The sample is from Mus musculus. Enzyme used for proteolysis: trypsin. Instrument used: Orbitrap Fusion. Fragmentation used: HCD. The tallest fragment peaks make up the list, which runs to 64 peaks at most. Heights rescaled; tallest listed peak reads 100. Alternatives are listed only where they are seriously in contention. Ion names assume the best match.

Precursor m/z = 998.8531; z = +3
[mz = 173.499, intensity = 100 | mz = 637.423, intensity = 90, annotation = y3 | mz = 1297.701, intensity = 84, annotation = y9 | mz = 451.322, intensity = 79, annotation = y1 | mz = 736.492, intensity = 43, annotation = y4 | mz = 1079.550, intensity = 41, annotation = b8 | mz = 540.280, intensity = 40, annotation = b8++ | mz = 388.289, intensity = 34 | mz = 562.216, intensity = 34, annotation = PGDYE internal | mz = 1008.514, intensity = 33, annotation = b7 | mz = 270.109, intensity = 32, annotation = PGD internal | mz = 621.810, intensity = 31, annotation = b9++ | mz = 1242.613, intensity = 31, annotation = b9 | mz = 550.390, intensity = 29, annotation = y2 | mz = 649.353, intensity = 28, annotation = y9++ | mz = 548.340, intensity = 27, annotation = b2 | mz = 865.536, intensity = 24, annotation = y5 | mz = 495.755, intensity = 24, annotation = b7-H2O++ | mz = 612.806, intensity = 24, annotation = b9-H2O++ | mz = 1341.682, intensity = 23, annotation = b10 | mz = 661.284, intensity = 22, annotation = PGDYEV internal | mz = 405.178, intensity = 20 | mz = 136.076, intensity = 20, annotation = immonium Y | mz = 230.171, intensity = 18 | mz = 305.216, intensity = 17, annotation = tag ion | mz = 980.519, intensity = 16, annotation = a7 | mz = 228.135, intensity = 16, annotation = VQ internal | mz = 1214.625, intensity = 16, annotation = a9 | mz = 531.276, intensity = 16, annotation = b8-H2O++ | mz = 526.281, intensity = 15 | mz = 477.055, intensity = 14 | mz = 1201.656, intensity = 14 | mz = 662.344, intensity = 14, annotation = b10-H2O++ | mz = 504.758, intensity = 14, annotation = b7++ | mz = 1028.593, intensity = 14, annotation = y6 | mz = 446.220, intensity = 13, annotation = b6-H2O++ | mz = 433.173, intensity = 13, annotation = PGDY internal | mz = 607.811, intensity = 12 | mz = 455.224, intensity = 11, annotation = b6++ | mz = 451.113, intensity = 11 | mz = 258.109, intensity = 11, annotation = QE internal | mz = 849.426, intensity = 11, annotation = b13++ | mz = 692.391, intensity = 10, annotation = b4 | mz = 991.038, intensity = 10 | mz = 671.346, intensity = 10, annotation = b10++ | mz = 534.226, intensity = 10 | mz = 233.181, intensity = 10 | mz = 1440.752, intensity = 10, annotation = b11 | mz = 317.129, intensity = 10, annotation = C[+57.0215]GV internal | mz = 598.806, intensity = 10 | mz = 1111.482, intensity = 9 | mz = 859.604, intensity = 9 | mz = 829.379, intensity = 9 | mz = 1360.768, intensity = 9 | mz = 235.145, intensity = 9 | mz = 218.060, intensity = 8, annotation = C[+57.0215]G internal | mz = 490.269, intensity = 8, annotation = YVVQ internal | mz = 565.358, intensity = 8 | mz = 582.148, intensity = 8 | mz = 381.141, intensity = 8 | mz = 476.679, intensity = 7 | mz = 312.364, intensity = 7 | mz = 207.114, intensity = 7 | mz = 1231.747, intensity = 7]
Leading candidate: K[+304.2071]DGSC[+57.0215]GVAYVVQEPGDYEVSVK[+304.2071]
ID confidence: very likely
Other possibilities: none
Molecular formula: C119[13C]14H210N28[15N]4O43S | Monoisotopic mass: 2993.5301 Da | Precursor mass error: +2.4 ppm | Matched intensity: 73% | Backbone bonds with an ion: 15 of 21 | Protein's organism: Mus musculus | Measured neutral mass: 2993.537 Da